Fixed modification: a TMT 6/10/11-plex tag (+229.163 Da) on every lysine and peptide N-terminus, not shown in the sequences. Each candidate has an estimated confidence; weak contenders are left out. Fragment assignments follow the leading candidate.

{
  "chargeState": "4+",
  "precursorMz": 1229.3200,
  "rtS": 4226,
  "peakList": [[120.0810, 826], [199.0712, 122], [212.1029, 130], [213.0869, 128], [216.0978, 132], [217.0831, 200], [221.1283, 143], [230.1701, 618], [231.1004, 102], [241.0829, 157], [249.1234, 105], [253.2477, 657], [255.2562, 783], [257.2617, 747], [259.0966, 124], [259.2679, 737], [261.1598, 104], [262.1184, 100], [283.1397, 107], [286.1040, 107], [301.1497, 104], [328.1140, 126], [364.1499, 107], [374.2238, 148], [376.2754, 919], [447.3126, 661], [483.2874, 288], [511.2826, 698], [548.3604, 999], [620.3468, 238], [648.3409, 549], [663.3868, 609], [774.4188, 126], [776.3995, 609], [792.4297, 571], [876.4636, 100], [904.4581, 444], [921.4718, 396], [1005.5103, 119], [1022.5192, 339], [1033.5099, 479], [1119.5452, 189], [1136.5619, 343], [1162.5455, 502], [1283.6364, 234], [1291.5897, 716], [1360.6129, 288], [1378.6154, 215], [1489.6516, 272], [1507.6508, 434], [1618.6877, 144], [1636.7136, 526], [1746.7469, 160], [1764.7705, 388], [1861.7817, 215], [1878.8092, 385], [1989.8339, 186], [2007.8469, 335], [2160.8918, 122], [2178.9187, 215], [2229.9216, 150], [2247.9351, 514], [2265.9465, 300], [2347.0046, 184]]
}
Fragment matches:
120.0810  immonium F
199.0712  int. ES-H2O
216.0978  int. NT
217.0831  int. ES
221.1283  int. TF-CO
230.1701  cleaved tag
249.1234  int. TF
261.1598  int. FL
262.1184  int. FN
283.1397  int. NSV-H2O
301.1497  int. NSV
364.1499  int. SEF
374.2238  b2
376.2754  y1
447.3126  y2
483.2874  a3
511.2826  b3
548.3604  y3
620.3468  a4
648.3409  b4
663.3868  y4
774.4188  y5-H2O
776.3995  b5
792.4297  y5
876.4636  a6
904.4581  b6
921.4718  y6
1022.5192  y7
1119.5452  y8-NH3
1136.5619  y8
1283.6364  y9
1360.6129  b10-NH3
1489.6516  b11-NH3
1618.6877  b12-NH3
1746.7469  b13-NH3
1989.8339  b15-NH3
2160.8918  b17-NH3
2247.9351  b18-NH3
2347.0046  b19-NH3
Suggested sequence: SGHHQQQEESEEQNEGNSVLSGFSSEFLAQTFNTEEDTAK
Match confidence: fairly confident, 90%
Mods: only the fixed ones; Molecular formula: C201[13C]8H315N55[15N]2O80; Mass error: -0.7 ppm; Share of listed intensity explained: 60%; Bond coverage: 14 of 39; Source protein: Cupin type-1 domain-containing protein (KIW84_061509, A0A9D5A2F4); Protein's organism: Pisum sativum

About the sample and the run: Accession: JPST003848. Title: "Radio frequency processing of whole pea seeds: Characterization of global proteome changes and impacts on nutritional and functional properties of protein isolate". The sample analysed here came from Lathyrus oleraceus subsp. oleraceus. Sample details: material: seed protein isolate. The protease here was trypsin. Which instrument? Q Exactive.